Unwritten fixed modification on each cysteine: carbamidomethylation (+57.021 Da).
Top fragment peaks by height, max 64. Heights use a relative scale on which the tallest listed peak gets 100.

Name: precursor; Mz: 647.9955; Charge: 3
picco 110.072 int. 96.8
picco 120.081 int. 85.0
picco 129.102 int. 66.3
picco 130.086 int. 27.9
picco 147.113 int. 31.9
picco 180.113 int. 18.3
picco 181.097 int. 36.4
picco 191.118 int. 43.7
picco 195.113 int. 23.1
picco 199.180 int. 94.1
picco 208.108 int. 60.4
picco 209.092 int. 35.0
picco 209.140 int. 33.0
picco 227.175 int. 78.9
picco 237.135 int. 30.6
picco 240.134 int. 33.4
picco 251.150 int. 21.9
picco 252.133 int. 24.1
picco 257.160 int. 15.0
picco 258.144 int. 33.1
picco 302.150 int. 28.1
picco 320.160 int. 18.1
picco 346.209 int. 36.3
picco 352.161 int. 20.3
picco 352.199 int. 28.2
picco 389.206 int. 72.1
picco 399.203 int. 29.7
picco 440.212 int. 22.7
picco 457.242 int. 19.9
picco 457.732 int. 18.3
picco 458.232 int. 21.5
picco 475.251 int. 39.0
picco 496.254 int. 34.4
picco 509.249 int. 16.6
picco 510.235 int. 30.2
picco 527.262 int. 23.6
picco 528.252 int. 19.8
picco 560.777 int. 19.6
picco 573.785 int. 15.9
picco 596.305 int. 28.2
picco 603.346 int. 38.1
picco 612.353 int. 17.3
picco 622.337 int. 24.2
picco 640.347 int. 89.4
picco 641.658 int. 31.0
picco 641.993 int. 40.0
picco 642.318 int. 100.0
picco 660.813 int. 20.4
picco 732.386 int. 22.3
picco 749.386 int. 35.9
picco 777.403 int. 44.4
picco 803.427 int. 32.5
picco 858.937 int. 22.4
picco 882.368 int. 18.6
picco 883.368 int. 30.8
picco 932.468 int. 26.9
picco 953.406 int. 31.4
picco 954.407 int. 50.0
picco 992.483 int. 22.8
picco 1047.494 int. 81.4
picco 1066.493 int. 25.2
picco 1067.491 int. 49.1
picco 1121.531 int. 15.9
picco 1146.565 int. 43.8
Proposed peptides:
- QPAFTIHVDEAEKEAQK with an M+1 precursor: good, 90%
Monoisotopic mass: 1939.9640 Da | Share of listed intensity explained: 67% | Cleavages seen: 11 of 16 | Organism: Homo sapiens | Observed mass: 1940.965 Da (M+1 peak) | Residues whose order the peaks leave open: Q1-F4, T5-I6, A15-Q16
Ions assigned:
ion	m/z
imm(H)	110.07
imm(F)	120.08
y1-H2O+	129.10
y1-NH3+	130.09
y1+	147.11
b2-H2O+	208.11
b2-NH3+	209.09
internal-HV-CO	209.14
internal-HV	237.14
internal-IH	251.15
y2-H2O+	257.16
y2-NH3+	258.14
internal-AFT-H2O	302.15
internal-AFT	320.16
y3+	346.21
internal-HVD	352.16
internal-TIH	352.20
b7-H2O++	389.21
y4-H2O+	457.24
y8-H2O++	457.73
y8-H2O++ 13C	458.23
y4+	475.25
b9-H2O++	496.25
b5-H2O+	527.26
b10-H2O++	560.78
y10++	573.79
y5+	603.35
b6-H2O+	640.35
prec-H2O+++	641.66
prec-H2O+++ 13C	641.99
y11++	642.32
b12-H2O++	660.81
y6+	732.39
y13++	749.39
b7-H2O+	777.40
y7+	803.43
y8+	932.47
b9-NH3+	992.48
y9+	1047.49
b10-NH3+	1121.53
y10+	1146.57

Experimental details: Material from Homo sapiens was analysed. Peptides were produced with trypsin as the protease. Fragmentation mode: HCD.